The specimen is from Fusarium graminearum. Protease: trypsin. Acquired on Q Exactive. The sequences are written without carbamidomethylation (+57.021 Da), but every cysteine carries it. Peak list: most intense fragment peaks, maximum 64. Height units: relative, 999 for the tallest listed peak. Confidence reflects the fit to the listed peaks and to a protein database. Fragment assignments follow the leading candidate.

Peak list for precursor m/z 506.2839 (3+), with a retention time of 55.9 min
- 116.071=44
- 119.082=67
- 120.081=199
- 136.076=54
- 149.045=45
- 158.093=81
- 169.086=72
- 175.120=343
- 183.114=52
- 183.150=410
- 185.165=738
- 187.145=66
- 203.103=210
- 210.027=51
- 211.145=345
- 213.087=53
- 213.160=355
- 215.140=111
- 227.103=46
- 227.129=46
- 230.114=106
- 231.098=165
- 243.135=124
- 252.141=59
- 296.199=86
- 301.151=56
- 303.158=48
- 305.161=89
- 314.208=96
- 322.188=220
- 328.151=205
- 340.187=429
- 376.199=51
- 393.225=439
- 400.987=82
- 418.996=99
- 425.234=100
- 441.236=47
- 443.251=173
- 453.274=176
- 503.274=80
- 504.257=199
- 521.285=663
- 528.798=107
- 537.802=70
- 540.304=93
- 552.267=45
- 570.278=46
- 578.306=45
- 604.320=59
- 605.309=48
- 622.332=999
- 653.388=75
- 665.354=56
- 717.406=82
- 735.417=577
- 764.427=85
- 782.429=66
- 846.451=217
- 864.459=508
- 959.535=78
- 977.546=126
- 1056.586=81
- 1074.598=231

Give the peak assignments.
622.332,y5
185.165,a2
521.285,y4
735.417,y6
864.459,y7
393.225,y3
340.187,int(EPL)
183.150,int(PL-CO)
213.160,b2
211.145,int(PL)
175.120,y1
1074.598,y9
322.188,y2
846.451,y7-H2O
203.103,int(TE-CO)
328.151,int(TEP)
120.081,immonium F
504.257,y4-NH3
453.274,int(PLEL)
443.251,b4
231.098,int(TE)
977.546,y8
243.135,int(LE)
215.140,int(LT)
528.798,y9-H2O++
230.114,int(TQ)
314.208,b3
540.304,b5
305.161,y2-NH3
296.199,b3-H2O
764.427,b7-H2O
717.406,y6-H2O
158.093,y1-NH3
1056.586,y9-H2O
503.274,y4-H2O
959.535,y8-H2O
653.388,b6
537.802,y9++
782.429,b7
187.145,int(LT-CO)
604.320,y5-H2O
301.151,int(TQA)
213.087,int(TE-H2O)
376.199,y3-NH3
605.309,y5-NH3
303.158,y5-NH3++
441.236,int(TEPL)
227.103,int(EP)

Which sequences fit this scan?
IVTEPLELTQAFR
Certainty: firm
Other candidates: none close